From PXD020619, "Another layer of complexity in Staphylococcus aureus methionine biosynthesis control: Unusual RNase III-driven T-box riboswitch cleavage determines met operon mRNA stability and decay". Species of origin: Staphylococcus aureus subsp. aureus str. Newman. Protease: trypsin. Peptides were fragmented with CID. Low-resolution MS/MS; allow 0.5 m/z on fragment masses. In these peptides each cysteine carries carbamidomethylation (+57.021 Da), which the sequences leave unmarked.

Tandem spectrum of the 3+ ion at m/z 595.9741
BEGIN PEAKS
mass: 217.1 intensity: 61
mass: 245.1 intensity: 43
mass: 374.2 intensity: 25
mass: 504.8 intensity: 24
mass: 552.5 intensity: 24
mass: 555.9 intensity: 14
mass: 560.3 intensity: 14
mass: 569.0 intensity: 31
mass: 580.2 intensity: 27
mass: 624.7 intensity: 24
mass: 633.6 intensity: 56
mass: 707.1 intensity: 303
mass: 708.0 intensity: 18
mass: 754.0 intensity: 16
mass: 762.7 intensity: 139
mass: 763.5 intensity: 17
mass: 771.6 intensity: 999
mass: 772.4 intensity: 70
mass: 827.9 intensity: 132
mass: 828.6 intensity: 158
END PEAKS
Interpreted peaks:
- y(9)++, 504.8
- y(10)++ +Q, 569.0
- y(11)++ +E, 633.6
- y(12)++ +F, 707.1
- y(13)++ +E, 771.6
- y(14)++ +L, 827.9
- y(14)+++, 552.5
- b(2)+ +ML, 245.1
- b(3)+ +E, 374.2
- y(13)-H2O++, 762.7
- a(2)+, 217.1
Top candidate: MLEFEQGFNHLATLK[+8.0142]
Estimated confidence: 90%
Lower-ranked matches: none found
Molecular formula: C75[13C]6H124N18[15N]2O23S
Calculated monoisotopic mass: 1784.9011 Da
Share of listed intensity explained: 84%
Backbone bonds with an ion: 6 of 14
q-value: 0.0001
Order taken from the database: G7-K15